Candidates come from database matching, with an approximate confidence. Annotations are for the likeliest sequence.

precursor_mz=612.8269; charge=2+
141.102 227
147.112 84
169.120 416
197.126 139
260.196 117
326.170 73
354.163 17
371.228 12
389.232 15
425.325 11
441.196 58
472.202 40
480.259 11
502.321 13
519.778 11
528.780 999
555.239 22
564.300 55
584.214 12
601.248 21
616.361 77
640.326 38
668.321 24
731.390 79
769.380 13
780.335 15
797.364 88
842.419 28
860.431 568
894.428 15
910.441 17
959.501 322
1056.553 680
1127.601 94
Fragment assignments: y1 +K at 147.11, y2 +L at 260.20, y4 +LE at 502.32, y5 +N at 616.36, y6 +D at 731.39, y7 +E at 860.43, y8 +V at 959.50, y8^2 at 480.26, y9 +P at 1056.55, y9^2 at 528.78, y10^2 +A at 564.30, y3-18 at 371.23, y7-18 at 842.42, y9-18^2 at 519.78, a2 at 141.10, internal PV at 197.13, internal PVE at 326.17, internal PVED at 441.20, internal EDNL at 472.20, internal PVEDN at 555.24, internal PVEDNL at 668.32
Likeliest peptide: PAPVEDNLELK [firm]
Calculated monoisotopic mass: 1223.6398 Da
Measured neutral mass: 1223.639 Da

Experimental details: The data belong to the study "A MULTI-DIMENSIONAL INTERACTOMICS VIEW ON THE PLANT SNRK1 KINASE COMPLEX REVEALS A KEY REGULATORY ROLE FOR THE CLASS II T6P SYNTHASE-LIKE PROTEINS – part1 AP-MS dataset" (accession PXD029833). The sample material stems from Arabidopsis thaliana. The sample was digested using trypsin.